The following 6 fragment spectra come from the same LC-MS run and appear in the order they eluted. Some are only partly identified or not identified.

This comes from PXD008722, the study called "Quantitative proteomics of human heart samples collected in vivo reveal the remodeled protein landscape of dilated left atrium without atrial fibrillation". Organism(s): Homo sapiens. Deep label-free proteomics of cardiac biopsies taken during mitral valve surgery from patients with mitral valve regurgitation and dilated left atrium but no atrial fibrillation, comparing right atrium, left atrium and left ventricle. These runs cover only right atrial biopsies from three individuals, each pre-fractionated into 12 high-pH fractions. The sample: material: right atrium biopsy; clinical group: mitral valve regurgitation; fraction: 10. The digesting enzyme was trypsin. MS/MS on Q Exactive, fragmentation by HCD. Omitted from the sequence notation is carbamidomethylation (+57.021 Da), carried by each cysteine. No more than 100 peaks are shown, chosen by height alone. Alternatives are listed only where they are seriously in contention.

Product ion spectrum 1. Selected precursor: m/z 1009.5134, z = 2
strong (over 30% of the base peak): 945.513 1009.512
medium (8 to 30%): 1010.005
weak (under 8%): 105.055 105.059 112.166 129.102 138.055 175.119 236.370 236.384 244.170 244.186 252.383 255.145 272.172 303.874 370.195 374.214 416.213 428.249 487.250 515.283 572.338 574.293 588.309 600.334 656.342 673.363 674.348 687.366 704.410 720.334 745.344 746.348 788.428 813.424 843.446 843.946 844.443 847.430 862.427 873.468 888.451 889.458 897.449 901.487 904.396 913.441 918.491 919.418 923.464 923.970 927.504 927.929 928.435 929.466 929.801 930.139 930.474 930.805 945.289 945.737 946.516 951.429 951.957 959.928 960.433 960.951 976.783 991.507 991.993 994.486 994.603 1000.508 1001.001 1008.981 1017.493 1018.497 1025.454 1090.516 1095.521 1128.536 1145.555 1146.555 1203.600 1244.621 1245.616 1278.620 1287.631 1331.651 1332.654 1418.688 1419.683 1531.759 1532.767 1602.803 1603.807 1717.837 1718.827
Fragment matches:
| m/z | ion |
|---|---|
| 175.119 | y1 +R |
| 374.214 | y3 +QA |
| 574.293 | y5 +AQ(+0.98) |
| 673.363 | y6 +V |
| 888.451 | y8 +SQ |
| 1017.493 | y9 +E |
| 1145.555 | y10 +Q |
| 1244.621 | y11 +V |
| 1331.651 | y12 +S |
| 1418.688 | y13 +S |
| 1531.759 | y14 +L |
| 1602.803 | y15 +A |
| 1717.837 | y16 +D |
| 923.464 | y17(2+) +K |
| 416.213 | b4 |
| 487.250 | b5 +A |
| 600.334 | b6 +L |
| 687.366 | b7 +S |
| 873.468 | b9 +SV |
| 1128.536 | y10-17 |
| 913.441 | b18-18(2+) |
| 572.338 | a6 |
| 1000.508 | precursor-18(2+) |
| 1009.512 | precursor(2+) |
| 889.458 | y8 M+1 |
| 923.970 | y17(2+) M+1 |
| 1001.001 | precursor-18(2+) M+1 |
| 1010.005 | precursor(2+) M+1 |
| 1018.497 | y9 M+1 |
| 1146.555 | y10 M+1 |
| 1245.616 | y11 M+1 |
| 1332.654 | y12 M+1 |
| 1419.683 | y13 M+1 |
| 1532.767 | y14 M+1 |
| 1603.807 | y15 M+1 |
| 1718.827 | y16 M+1 |
Best hit: TAKDALSSVQESQVAQ(+0.98)QAR 50% or TAKDALSSVQESQVAQQ(+0.98)AR 45%
Observed mass: 2017.012 Da

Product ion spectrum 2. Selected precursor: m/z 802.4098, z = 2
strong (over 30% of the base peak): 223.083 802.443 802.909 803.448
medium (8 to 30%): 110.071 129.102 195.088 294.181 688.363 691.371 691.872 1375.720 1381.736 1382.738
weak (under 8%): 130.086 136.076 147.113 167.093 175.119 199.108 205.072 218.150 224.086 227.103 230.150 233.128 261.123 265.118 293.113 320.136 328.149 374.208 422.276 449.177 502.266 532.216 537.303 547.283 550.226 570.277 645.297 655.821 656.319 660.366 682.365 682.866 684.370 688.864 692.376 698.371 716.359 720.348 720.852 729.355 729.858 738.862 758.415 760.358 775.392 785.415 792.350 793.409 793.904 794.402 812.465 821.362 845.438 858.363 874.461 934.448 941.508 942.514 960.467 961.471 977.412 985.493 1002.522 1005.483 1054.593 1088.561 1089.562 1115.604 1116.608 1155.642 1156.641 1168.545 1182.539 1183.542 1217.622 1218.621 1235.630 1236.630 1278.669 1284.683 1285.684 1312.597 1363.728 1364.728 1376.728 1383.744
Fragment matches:
| m/z | ion |
|---|---|
| 147.113 | y1 +K |
| 294.181 | y2 +F |
| 422.276 | y3 +K |
| 537.303 | y4 +D |
| 684.370 | y5 +F |
| 812.465 | y6 +K |
| 941.508 | y7 +E |
| 1054.593 | y8 +L |
| 1155.642 | y9 +T |
| 1284.683 | y10 +E |
| 1381.736 | y11 +P |
| 691.371 | y11(2+) |
| 223.083 | b2 +(+27.99)-GH |
| 320.136 | b3 +P |
| 449.177 | b4 +E |
| 550.226 | b5 +T |
| 792.350 | b7 +LE |
| 1182.539 | b10 +KFD |
| 655.821 | b11(2+) +K |
| 729.355 | b12(2+) +F |
| 129.102 | y1-18 |
| 130.086 | y1-17 |
| 1363.728 | y11-18 |
| 682.365 | y11-18(2+) |
| 205.072 | b2-18 |
| 532.216 | b5-18 |
| 645.297 | b6-18 |
| 720.348 | b12-18(2+) |
| 195.088 | a2 |
| 793.409 | precursor-18(2+) |
| 199.108 | internal PE-28 |
| 227.103 | internal PE |
| 328.149 | internal PET |
| 570.277 | internal PETLE |
| 698.371 | internal PETLEK |
| 110.071 | Imm-H |
| 224.086 | b2 M+1 |
| 656.319 | b11(2+) M+1 |
| 682.866 | y11-18(2+) M+1 |
| 691.872 | y11(2+) M+1 |
| 692.376 | y11(2+) M+2 |
| 720.852 | b12-18(2+) M+1 |
| 729.858 | b12(2+) M+1 |
| 793.904 | precursor-18(2+) M+1 |
| 794.402 | precursor-18(2+) M+2 |
| 942.514 | y7 M+1 |
| 1156.641 | y9 M+1 |
| 1183.542 | b10 M+1 |
| 1285.684 | y10 M+1 |
| 1364.728 | y11-18 M+1 |
| 1382.738 | y11 M+1 |
| 1383.744 | y11 M+2 |
Best hit: (+27.99)-GHPETLEKFDKFK 80%
Observed mass: 1602.805 Da

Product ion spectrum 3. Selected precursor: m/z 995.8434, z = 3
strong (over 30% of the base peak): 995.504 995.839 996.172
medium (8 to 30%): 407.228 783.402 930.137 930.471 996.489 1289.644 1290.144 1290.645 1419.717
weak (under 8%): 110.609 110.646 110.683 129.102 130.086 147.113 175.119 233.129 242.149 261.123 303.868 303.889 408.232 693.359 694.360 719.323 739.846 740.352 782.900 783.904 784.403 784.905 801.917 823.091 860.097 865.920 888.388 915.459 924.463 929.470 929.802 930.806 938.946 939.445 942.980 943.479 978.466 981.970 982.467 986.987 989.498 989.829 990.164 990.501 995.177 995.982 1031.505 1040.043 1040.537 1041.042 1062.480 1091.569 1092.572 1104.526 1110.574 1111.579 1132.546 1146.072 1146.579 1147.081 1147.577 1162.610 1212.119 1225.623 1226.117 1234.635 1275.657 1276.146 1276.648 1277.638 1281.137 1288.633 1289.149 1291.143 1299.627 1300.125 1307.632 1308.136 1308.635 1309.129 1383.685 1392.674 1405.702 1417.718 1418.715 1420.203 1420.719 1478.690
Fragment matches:
| m/z | ion |
|---|---|
| 147.113 | y1 +K |
| 407.228 | y3 +PY |
| 693.359 | y6 +SAQ |
| 938.946 | y16(2+) |
| 1307.632 | y23(2+) |
| 242.149 | b2 +LQ |
| 1040.043 | b18(2+) |
| 1146.072 | b20(2+) +PD |
| 1289.149 | b23(2+) +SAQ |
| 129.102 | y1-18 |
| 130.086 | y1-17 |
| 989.498 | precursor-17(3+) |
| 995.177 | precursor(3+) |
| 408.232 | y3 M+1 |
| 694.360 | y6 M+1 |
| 939.445 | y16(2+) M+1 |
| 989.829 | precursor-17(3+) M+1 |
| 990.164 | precursor-17(3+) M+2 |
| 990.501 | precursor-17(3+) M+3 |
| 995.504 | precursor(3+) M+1 |
| 995.839 | precursor(3+) M+2 |
| 996.172 | precursor(3+) M+3 |
| 1040.537 | b18(2+) M+1 |
| 1041.042 | b18(2+) M+2 |
| 1146.579 | b20(2+) M+1 |
| 1147.081 | b20(2+) M+2 |
| 1147.577 | b20(2+) M+3 |
| 1289.644 | b23(2+) M+1 |
| 1290.144 | b23(2+) M+2 |
| 1290.645 | b23(2+) M+3 |
| 1308.136 | y23(2+) M+1 |
| 1308.635 | y23(2+) M+2 |
| 1309.129 | y23(2+) M+3 |
Best hit: LQKPNAAIRDCDRAIEINPDSAQPYK with an M+2 precursor 90%
Calculated monoisotopic mass: 2982.4982 Da
Cleavages seen: 7 of 25
Observed mass: 2984.508 Da (M+2 peak)

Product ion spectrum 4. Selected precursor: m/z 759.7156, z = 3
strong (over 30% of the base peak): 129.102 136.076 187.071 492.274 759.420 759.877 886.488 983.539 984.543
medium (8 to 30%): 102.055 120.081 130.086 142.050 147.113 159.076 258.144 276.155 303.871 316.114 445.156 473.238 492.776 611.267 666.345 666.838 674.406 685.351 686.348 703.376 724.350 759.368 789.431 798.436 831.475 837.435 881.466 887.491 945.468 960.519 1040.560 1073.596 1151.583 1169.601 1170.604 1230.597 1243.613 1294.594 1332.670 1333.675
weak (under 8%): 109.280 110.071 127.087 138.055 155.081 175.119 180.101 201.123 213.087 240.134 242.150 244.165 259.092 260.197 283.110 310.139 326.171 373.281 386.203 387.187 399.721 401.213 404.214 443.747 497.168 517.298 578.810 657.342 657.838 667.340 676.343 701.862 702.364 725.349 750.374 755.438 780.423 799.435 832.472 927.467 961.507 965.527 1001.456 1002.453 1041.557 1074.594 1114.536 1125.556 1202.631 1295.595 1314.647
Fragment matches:
| m/z | ion |
|---|---|
| 147.113 | y1 +K |
| 260.197 | y2 +I |
| 373.281 | y3 +I |
| 674.406 | y6 +TAE |
| 789.431 | y7 +D |
| 886.488 | y8 +P |
| 443.747 | y8(2+) |
| 983.539 | y9 +P |
| 492.274 | y9(2+) |
| 1040.560 | y10 +G |
| 1169.601 | y11 +Q(+0.98) |
| 1332.670 | y12 +Y |
| 666.838 | y12(2+) |
| 685.351 | b7 |
| 798.436 | b8 +L |
| 399.721 | b8(2+) |
| 945.468 | b9 +M(+15.99) |
| 473.238 | b9(2+) |
| 1294.594 | b12 +YQ(+0.98)G |
| 129.102 | y1-18 |
| 130.086 | y1-17 |
| 965.527 | y9-18 |
| 1151.583 | y11-18 |
| 1314.647 | y12-18 |
| 780.423 | b8-18 |
| 881.466 | b9-64 |
| 927.467 | b9-18 |
| 1230.597 | b12-64 |
| 127.087 | internal GP-28 |
| 155.081 | internal GP |
| 159.076 | internal Q(+0.98)G-28 |
| 187.071 | internal Q(+0.98)G |
| 213.087 | internal PD |
| 310.139 | internal PPD |
| 326.171 | internal PDL |
| 497.168 | internal M(+15.99)YQ(+0.98)G |
| 611.267 | internal PPDTAE |
| 102.055 | Imm-E |
| 136.076 | Imm-Y |
| 492.776 | y9(2+) M+1 |
| 667.340 | y12(2+) M+1 |
| 686.348 | b7 M+1 |
| 799.435 | b8 M+1 |
| 887.491 | y8 M+1 |
| 984.543 | y9 M+1 |
| 1041.557 | y10 M+1 |
| 1170.604 | y11 M+1 |
| 1295.595 | b12 M+1 |
| 1333.675 | y12 M+1 |
Best hit: GSKSPDLLM(+15.99)YQ(+0.98)GPPDTAEIIK 99%
Calculated monoisotopic mass: 2276.1246 Da
Cleavages seen: 12 of 20
Observed mass: 2276.125 Da

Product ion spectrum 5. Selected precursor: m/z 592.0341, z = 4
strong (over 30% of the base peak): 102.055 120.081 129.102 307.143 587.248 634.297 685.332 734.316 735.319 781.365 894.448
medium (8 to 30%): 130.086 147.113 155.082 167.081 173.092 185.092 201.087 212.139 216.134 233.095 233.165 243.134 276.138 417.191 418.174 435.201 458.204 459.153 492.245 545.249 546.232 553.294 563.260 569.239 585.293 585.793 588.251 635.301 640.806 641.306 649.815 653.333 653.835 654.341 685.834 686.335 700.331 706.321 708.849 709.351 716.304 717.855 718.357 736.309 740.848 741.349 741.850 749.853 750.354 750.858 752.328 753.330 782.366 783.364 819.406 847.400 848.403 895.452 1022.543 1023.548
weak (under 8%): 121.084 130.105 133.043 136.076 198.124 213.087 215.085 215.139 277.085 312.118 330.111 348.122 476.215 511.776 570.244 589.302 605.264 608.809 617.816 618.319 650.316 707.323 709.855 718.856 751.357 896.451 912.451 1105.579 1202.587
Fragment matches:
| m/z | ion |
|---|---|
| 147.113 | y1 +K |
| 307.143 | y2 +C |
| 435.201 | y3 +Q |
| 563.260 | y4 +Q |
| 634.297 | y5 +A |
| 781.365 | y6 +F |
| 894.448 | y7 +L |
| 1022.543 | y8 +K |
| 511.776 | y8(2+) |
| 585.293 | y9(2+) +M(+15.99) |
| 649.815 | y10(2+) +E |
| 685.332 | y11(2+) +A |
| 749.853 | y12(2+) +E |
| 348.122 | b3 +EMS |
| 476.215 | b4 +K |
| 605.264 | b5 +E |
| 752.328 | b6 +F |
| 129.102 | y1-18 |
| 130.086 | y1-17 |
| 417.191 | y3-18 |
| 418.174 | y3-17 |
| 545.249 | y4-18 |
| 546.232 | y4-17 |
| 1105.579 | y9-64 |
| 553.294 | y9-64(2+) |
| 617.816 | y10-64(2+) |
| 640.806 | y10-18(2+) |
| 653.333 | y11-64(2+) |
| 717.855 | y12-64(2+) |
| 740.848 | y12-18(2+) |
| 330.111 | b3-18 |
| 458.204 | b4-18 |
| 587.248 | b5-18 |
| 734.316 | b6-18 |
| 847.400 | b7-18 |
| 102.055 | a1 |
| 233.095 | a2 |
| 173.092 | internal EA-28 |
| 198.124 | internal SK-18 |
| 201.087 | internal EA |
| 215.139 | internal IE-28 |
| 216.134 | internal SK |
| 243.134 | internal IE |
| 276.138 | internal M(+15.99)K |
| 277.085 | internal EM(+15.99) |
| 492.245 | internal SKEF |
| 120.081 | Imm-F |
| 133.043 | Imm-C(cam) |
| 121.084 | Imm-F M+1 |
| 130.105 | y1-18 M+1 |
| 585.793 | y9(2+) M+1 |
| 588.251 | b5-18 M+1 |
| 618.319 | y10-64(2+) M+1 |
| 635.301 | y5 M+1 |
| 641.306 | y10-18(2+) M+1 |
| 650.316 | y10(2+) M+1 |
| 653.835 | y11-64(2+) M+1 |
| 654.341 | y11-64(2+) M+2 |
| 685.834 | y11(2+) M+1 |
| 686.335 | y11(2+) M+2 |
| 718.357 | y12-64(2+) M+1 |
| 718.856 | y12-64(2+) M+2 |
| 735.319 | b6-18 M+1 |
| 741.349 | y12-18(2+) M+1 |
| 741.850 | y12-18(2+) M+2 |
| 750.354 | y12(2+) M+1 |
| 750.858 | y12(2+) M+2 |
| 751.357 | y12(2+) M+3 |
| 753.330 | b6 M+1 |
| 782.366 | y6 M+1 |
| 783.364 | y6 M+2 |
| 848.403 | b7-18 M+1 |
| 895.452 | y7 M+1 |
| 896.451 | y7 M+2 |
| 1023.548 | y8 M+1 |
Best hit: EMSKEFIEAEM(+15.99)KLFAQQCK with an M+2 precursor 99%
Calculated monoisotopic mass: 2362.1007 Da
Cleavages seen: 16 of 18
Observed mass: 2364.107 Da (M+2 peak)

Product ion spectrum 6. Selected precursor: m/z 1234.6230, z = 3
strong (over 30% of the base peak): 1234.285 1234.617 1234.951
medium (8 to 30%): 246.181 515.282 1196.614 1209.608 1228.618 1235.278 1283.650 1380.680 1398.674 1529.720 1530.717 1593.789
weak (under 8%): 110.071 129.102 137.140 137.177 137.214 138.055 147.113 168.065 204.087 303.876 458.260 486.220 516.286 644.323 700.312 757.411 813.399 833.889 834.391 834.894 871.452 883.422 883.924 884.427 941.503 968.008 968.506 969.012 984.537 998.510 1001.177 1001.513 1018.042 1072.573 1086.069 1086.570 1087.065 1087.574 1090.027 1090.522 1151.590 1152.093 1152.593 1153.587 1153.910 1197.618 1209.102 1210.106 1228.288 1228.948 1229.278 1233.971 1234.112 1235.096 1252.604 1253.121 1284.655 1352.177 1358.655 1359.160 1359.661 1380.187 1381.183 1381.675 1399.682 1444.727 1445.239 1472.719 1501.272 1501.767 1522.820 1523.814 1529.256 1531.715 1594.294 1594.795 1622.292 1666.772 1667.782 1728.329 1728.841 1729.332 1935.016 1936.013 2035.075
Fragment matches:
| m/z | ion |
|---|---|
| 147.113 | y1 +K |
| 246.181 | y2 +V |
| 458.260 | y4 +PD |
| 515.282 | y5 +G |
| 644.323 | y6 +E |
| 757.411 | y7 +I |
| 871.452 | y8 +N |
| 984.537 | y9 +I |
| 1196.614 | y11 +PD |
| 1283.650 | y12 +S |
| 1398.674 | y13 +D |
| 1529.720 | y14 +M |
| 1666.772 | y15 +H |
| 833.889 | y15(2+) |
| 883.422 | y16(2+) +V |
| 1380.187 | y26(2+) |
| 486.220 | b5 |
| 700.312 | b7 +VD |
| 813.399 | b8 +L |
| 941.503 | b9 +K |
| 998.510 | b10 +G |
| 1522.820 | b15 |
| 1935.016 | b19 |
| 968.008 | b19(2+) |
| 1086.069 | b21(2+) +VH |
| 1151.590 | b22(2+) +M |
| 1209.102 | b23(2+) +D |
| 1252.604 | b24(2+) +S |
| 1358.655 | b26(2+) +PD |
| 129.102 | y1-18 |
| 1380.680 | y13-18 |
| 1228.288 | precursor-17(3+) |
| 110.071 | Imm-H |
| 516.286 | y5 M+1 |
| 834.391 | y15(2+) M+1 |
| 834.894 | y15(2+) M+2 |
| 883.924 | y16(2+) M+1 |
| 884.427 | y16(2+) M+2 |
| 968.506 | b19(2+) M+1 |
| 969.012 | b19(2+) M+2 |
| 1086.570 | b21(2+) M+1 |
| 1087.065 | b21(2+) M+2 |
| 1087.574 | b21(2+) M+3 |
| 1152.093 | b22(2+) M+1 |
| 1152.593 | b22(2+) M+2 |
| 1197.618 | y11 M+1 |
| 1209.608 | b23(2+) M+1 |
| 1210.106 | b23(2+) M+2 |
| 1228.618 | precursor-17(3+) M+1 |
| 1228.948 | precursor-17(3+) M+2 |
| 1229.278 | precursor-17(3+) M+3 |
| 1284.655 | y12 M+1 |
| 1359.160 | b26(2+) M+1 |
| 1359.661 | b26(2+) M+2 |
| 1381.675 | y13-18 M+1 |
| 1399.682 | y13 M+1 |
| 1523.814 | b15 M+1 |
| 1530.717 | y14 M+1 |
| 1531.715 | y14 M+2 |
| 1667.782 | y15 M+1 |
| 1936.013 | b19 M+1 |
Best hit: LEGGEVDLKGPKVEAPSLDVHMDSPDINIEGPDVK with an M+2 precursor 99%
Calculated monoisotopic mass: 3698.8349 Da
Cleavages seen: 20 of 34
Observed mass: 3700.847 Da (M+2 peak)